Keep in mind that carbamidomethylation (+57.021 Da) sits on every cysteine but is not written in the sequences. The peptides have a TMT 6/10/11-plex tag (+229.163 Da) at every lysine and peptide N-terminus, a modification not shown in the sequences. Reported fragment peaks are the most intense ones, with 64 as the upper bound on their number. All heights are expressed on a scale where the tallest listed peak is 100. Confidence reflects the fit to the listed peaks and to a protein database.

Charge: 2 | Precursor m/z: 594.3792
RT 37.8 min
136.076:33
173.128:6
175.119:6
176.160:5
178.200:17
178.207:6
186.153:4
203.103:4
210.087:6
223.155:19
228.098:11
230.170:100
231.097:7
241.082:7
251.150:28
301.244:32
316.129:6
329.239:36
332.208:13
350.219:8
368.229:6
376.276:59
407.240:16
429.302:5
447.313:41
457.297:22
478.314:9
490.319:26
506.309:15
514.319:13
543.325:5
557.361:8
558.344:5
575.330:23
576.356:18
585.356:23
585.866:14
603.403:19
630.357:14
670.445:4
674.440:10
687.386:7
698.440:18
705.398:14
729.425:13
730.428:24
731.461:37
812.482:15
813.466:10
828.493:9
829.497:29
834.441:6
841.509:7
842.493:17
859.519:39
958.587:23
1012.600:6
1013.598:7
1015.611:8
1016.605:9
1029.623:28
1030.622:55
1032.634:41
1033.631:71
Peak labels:
y1: 376.276
y2: 490.319
y3: 603.403
y4: 674.440
y5: 731.461
y6: 859.519
b1: 329.239
b2: 457.297
b3: 514.319
b4: 585.356
b5: 698.440
b6: 812.482
y6-NH3: 842.493
a1: 301.244
a2: 429.302
a4: 557.361
a5: 670.445
precursor-NH3++: 585.866
intact tag: 230.170
Best candidate: VQGALNK
Assignment confidence: secure
Modifications: only the fixed ones | Elemental formula: C47[13C]8H96N12[15N]2O14 | Theoretical neutral mass: 1186.7440 Da | Matched intensity: 41% | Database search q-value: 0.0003 | Organism: Mus musculus | Precursor neutral mass: 1186.744 Da

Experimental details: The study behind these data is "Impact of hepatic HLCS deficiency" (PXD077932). In terms of species, the sample is from Mus musculus. Recorded for this sample: run type: fraction series; material: liver; genotype: Hlcs floxed; time: 24 h fasted; tmt mix: eGFP-injected control and iCre-injected Hlcs liver knockout; fraction: 8. The proteins underwent trypsin digestion. Fragmentation was carried out by HCD, with Orbitrap Fusion Lumos as the instrument.